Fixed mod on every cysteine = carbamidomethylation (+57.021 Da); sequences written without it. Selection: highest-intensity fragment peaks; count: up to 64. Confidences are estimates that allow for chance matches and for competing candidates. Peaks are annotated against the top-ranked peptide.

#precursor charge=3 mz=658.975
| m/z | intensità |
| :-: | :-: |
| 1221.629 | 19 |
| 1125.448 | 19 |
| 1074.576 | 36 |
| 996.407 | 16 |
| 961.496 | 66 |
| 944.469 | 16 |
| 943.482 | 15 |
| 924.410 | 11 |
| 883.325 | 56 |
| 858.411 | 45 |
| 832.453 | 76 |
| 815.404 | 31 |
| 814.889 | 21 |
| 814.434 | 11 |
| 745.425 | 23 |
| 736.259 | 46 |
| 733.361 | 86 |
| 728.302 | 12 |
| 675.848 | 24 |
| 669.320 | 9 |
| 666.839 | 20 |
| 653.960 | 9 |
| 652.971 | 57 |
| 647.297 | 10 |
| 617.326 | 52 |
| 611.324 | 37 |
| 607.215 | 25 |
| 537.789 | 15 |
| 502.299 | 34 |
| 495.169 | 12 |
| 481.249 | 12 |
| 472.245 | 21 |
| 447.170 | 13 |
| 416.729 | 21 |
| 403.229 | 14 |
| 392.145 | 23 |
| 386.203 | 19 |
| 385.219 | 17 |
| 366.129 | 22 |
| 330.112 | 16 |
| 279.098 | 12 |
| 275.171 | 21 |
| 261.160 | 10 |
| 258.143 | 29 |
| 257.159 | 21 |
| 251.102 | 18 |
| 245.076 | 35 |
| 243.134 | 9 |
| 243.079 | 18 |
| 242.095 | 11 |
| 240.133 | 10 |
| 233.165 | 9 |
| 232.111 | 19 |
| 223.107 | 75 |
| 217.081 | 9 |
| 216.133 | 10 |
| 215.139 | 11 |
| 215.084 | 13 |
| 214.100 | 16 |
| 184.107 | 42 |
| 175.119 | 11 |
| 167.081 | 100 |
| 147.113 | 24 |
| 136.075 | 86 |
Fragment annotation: 147.113 y1, 275.171 y2, 403.229 y3, 502.299 y4, 617.326 y5, 745.425 y6, 832.453 y7, 416.729 y7++, 961.496 y8, 481.249 y8++, 1074.576 y9, 537.789 y9++, 1221.629 y10, 611.324 y10++, 675.848 y11++, 733.361 y12++, 814.889 y13++, 858.411 y14++, 257.159 y2-H2O, 258.143 y2-NH3, 385.219 y3-H2O, 386.203 y3-NH3, 814.434 y7-H2O, 943.482 y8-H2O, 944.469 y8-NH3, 472.245 y8-H2O++, 666.839 y11-H2O++, 242.095 b2-H2O, 243.079 b2-NH3, 330.112 b3-NH3, 607.215 b5-H2O, 736.259 b6-H2O, 883.325 b7-H2O, 996.407 b8-H2O, 1125.448 b9-H2O, 728.302 b12-H2O++, 232.111 a2, 652.971 precursor-H2O+++, 215.139 LE-CO internal, 216.133 SK internal, 217.081 ES internal, 223.107 SY-CO internal, 233.165 FL-CO internal, 243.134 LE internal, 245.076 DE internal, 251.102 SY internal, 261.160 FL internal, 279.098 YD internal, 366.129 SYD internal, 392.145 DEF internal, 495.169 SYDE internal, 136.075 Y immonium
Ranked matches:
* QMSYDEFLESKDVQQK	0.99
Chemical formula: C85H131N21O31S
Intensity explained: 84%
Protein: ABC efflux transporter ATP-binding protein (BATR1942_04980, A0ABN3Z7D6)
Residues: 518-533
Protein's organism: Bacillus atrophaeus

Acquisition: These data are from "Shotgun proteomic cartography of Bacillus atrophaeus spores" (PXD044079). The sample derives from Bacillus atrophaeus ATCC 9372. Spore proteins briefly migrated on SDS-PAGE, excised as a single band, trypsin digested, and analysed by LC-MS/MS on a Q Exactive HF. Sample details: strain: ATCC 9372; material: spores; extract: SDS-PAGE single band, trypsin digest. The peptides come from proteins digested with trypsin. Spectra from Q Exactive HF.